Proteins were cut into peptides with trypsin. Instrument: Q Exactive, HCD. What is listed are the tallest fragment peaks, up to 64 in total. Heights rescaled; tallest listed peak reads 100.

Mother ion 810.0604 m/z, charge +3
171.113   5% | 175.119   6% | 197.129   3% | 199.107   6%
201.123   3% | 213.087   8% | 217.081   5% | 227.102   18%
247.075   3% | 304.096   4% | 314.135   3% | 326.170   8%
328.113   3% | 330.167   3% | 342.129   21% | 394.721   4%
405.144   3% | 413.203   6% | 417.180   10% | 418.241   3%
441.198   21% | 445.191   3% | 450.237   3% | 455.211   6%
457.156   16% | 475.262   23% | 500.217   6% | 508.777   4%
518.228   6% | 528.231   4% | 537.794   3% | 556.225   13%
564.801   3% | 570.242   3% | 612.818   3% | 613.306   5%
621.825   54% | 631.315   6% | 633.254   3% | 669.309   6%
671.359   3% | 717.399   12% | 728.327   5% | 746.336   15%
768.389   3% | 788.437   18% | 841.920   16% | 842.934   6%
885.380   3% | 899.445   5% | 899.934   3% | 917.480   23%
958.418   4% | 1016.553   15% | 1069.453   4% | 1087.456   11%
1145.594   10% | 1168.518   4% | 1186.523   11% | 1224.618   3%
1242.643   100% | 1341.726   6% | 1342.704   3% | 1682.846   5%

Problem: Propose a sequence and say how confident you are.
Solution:
1. LGMDTLDPDEVPEVEAK(gg)GSGVR | confident, 99%

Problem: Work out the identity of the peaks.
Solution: y11 (1242.643) | y11²⁺ (621.825) | y5 (475.262) | y8 (917.480) | internal PDE (342.129) | internal LDPD (441.198) | internal PE (227.102) | y7 (788.437) | y15²⁺ (841.920) | internal DPDE (457.156) | b7 (746.336) | y9 (1016.553) | y6 (717.399) | b11 (1186.523) | b10 (1087.456) | b4 (417.180) | y10 (1145.594) | internal DP (213.087) | internal LDP (326.170) | internal PE-CO (199.107) | b5-H2O (500.217) | b5 (518.228) | internal EVPE (455.211) | y1 (175.119) | b6 (631.315) | b7-H2O (728.327) | b6-H2O (613.306) | internal DT (217.081) | y15 (1682.846) | b2 (171.113) | b11-H2O (1168.518) | b10-H2O (1069.453) | y9²⁺ (508.777) | y7²⁺ (394.721) | b9 (958.418) | internal GMD (304.096) | y12²⁺ (671.359) | internal MD (247.075) | internal DTL (330.167) | internal DPD (328.113) | y4 (418.241) | internal DTLD (445.191) | internal PEVEAK(gg) (768.389) | internal VP (197.129) | y8-H2O²⁺ (450.237) | y11-H2O²⁺ (612.818) | internal GMDT (405.144)

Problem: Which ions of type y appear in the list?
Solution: y1, y4, y5, y6, y7, y8, y9, y10, y11, y12 and y15.

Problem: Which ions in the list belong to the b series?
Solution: b2, b4, b5, b6, b7, b9, b10 and b11.